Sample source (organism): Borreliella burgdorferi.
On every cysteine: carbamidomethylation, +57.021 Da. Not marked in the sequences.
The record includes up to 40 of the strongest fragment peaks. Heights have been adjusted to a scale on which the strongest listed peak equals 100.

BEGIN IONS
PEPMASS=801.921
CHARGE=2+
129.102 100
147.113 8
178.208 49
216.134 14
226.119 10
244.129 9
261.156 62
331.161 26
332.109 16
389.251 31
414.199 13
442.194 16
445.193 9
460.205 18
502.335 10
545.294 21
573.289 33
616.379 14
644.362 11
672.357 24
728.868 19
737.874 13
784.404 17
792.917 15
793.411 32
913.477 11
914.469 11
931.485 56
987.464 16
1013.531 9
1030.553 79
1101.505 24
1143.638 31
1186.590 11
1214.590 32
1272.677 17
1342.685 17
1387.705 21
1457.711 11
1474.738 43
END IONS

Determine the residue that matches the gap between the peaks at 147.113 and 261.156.
Between the peaks lies a gap of 114.043, matching asparagine (N), for which the residue mass is 114.043.

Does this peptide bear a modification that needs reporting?
Modified: yes (oxidation on M3 and phosphorylation on Y7).

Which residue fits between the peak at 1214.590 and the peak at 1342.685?
The separation is 128.095, consistent with lysine (K) at residue mass 128.095.

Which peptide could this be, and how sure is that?
KIM[+15.9949]EILY[+79.9663]NIKNK
How sure: 0.99
Also possible: none

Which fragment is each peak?
147.113: y1, 261.156: y2, 389.251: y3, 502.335: y4, 616.379: y5, 1474.738: y11, 737.874: y11(2+), 987.464: b7, 1101.505: b8, 1214.590: b9, 1342.685: b10, 728.868: b11(2+), 129.102: y1-H2O, 244.129: y2-NH3, 1457.711: y11-NH3, 1186.590: a9, 792.917: precursor-H2O(2+), 793.411: precursor-NH3(2+)

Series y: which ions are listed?
y1, y2, y3, y4, y5 and y11.

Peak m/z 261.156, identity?
m/z 261.156 is labelled y2, which refers to the last 2 residues (NK), charge 1+.